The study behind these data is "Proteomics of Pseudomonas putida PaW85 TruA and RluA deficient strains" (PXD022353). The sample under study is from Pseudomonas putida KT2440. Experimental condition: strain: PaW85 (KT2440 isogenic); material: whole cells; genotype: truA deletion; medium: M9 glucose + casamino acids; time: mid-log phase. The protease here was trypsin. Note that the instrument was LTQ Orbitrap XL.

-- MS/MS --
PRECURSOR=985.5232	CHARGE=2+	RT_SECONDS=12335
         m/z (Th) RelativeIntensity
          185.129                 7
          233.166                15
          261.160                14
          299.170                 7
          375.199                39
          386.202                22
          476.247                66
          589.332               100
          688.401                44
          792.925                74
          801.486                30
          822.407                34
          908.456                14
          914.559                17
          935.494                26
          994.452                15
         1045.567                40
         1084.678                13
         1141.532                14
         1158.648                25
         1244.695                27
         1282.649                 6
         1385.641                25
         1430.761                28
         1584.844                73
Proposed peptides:
* IANSPNEC[+57.0215]GLLLVLTGNGK 0.99
Molecular formula: C84H144N24O28S
Calculated monoisotopic mass: 1969.0303 Da
Precursor mass error: +0.8 ppm
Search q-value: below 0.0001
Residues the ladder does not order: I1-A2, P5-E7, G9-L11, G16-K19
Fragment annotation: 589.33 is y6 | 792.93 is y15++ | 1584.84 is y15 | 476.25 is y5 | 688.40 is y7 | 375.20 is y4 | 801.49 is y8 | 1244.70 is y12 | 386.20 is b4 | 1084.68 is y11 | 185.13 is b2 | 299.17 is b3 | 1282.65 is b12